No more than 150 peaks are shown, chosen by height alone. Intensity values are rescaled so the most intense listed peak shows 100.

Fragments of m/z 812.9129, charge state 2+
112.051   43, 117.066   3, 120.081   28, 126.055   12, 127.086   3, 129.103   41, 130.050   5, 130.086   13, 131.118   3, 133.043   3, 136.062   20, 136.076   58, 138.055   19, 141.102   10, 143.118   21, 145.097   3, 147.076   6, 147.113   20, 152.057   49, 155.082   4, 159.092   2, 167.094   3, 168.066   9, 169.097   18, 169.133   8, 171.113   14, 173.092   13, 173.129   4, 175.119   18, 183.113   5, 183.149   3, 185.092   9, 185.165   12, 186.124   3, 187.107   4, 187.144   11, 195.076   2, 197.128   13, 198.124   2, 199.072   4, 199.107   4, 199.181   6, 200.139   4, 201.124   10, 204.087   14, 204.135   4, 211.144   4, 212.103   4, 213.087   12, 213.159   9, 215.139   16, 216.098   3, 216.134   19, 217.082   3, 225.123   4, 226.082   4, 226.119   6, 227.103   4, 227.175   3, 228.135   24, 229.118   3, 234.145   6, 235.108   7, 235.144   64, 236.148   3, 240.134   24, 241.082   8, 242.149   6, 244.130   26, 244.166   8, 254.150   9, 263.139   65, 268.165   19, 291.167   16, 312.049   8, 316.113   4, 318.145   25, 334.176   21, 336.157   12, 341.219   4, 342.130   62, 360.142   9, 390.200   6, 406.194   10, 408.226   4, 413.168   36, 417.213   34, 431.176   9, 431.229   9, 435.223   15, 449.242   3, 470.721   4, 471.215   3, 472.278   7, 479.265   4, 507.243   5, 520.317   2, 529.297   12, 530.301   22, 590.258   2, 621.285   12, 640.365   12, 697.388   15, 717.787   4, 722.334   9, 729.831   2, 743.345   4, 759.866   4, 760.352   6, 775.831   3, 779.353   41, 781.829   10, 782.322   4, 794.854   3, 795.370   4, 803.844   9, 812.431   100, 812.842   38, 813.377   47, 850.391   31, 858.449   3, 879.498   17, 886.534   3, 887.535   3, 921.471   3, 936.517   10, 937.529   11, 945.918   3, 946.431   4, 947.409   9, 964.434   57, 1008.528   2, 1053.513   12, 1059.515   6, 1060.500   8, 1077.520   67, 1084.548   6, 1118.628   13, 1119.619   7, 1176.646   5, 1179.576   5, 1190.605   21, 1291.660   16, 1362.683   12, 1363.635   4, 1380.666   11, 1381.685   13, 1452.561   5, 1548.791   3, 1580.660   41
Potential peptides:
1) VYATILNAGTNTDGSK (0.99)
Formula: C69H113N19O26; Theoretical neutral mass: 1623.8104 Da; Precursor mass error: +0.5 ppm; Bond coverage: 14 of 15; Measured neutral mass: 1623.811 Da
Identified fragments:
* 147.113 = y1
* 234.145 = y2
* 291.167 = y3
* 406.194 = y4
* 507.243 = y5
* 621.285 = y6
* 722.334 = y7
* 779.353 = y8
* 850.391 = y9
* 964.434 = y10
* 1077.520 = y11
* 1190.605 = y12
* 1291.660 = y13
* 1362.683 = y14
* 263.139 = b2
* 334.176 = b3
* 435.223 = b4
* 129.103 = y1-H2O
* 130.086 = y1-NH3
* 216.134 = y2-H2O
* 946.431 = y10-H2O
* 947.409 = y10-NH3
* 1059.515 = y11-H2O
* 1060.500 = y11-NH3
* 417.213 = b4-H2O
* 530.301 = b5-H2O
* 235.144 = a2
* 318.145 = int YAT-H2O
* 336.157 = int YAT
* 341.219 = int ILN
* 449.242 = int YATI
* 136.076 = imm(Y)
* 236.148 = a2 iso1

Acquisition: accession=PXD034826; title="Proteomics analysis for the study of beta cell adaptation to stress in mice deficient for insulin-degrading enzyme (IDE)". Organism: Mus musculus. Digestion protease: trypsin. The instrument in this experiment was timsTOF. Multiply charged fragments may be listed at their singly charged m/z, since the data were charge-deconvoluted.